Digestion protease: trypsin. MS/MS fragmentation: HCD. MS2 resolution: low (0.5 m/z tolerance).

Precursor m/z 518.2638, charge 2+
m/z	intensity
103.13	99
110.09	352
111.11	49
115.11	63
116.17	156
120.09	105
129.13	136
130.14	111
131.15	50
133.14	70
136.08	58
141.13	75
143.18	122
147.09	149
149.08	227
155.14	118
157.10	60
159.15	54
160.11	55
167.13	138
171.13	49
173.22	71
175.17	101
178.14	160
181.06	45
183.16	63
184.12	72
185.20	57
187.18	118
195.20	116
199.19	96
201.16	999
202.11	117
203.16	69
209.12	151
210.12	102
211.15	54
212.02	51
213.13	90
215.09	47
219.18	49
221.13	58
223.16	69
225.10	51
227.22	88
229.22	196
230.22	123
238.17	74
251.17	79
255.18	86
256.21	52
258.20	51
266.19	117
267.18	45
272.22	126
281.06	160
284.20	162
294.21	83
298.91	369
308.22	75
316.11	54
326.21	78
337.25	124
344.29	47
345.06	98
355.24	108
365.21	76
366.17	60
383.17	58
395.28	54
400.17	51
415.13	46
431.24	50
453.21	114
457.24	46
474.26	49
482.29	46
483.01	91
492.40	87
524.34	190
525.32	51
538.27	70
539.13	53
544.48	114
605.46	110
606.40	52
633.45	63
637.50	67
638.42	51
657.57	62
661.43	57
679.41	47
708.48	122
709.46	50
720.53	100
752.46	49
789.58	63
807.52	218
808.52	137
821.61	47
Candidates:
1) DLSDLHAHK (0.99)
Matched intensity: 33%
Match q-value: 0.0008
Measured neutral mass: 1034.513 Da
Annotation:
m/z 110.09: imm(H)
m/z 129.13: y1-H2O
m/z 147.09: y1
m/z 201.16: a2
m/z 229.22: b2
m/z 266.19: y2-H2O
m/z 284.20: y2
m/z 316.11: b3
m/z 337.25: y3-H2O
m/z 355.24: y3
m/z 431.24: b4
m/z 492.40: y4
m/z 544.48: b5
m/z 605.46: y5
m/z 606.40: y5 13C
m/z 720.53: y6
m/z 752.46: b7
m/z 807.52: y7
m/z 808.52: y7 13C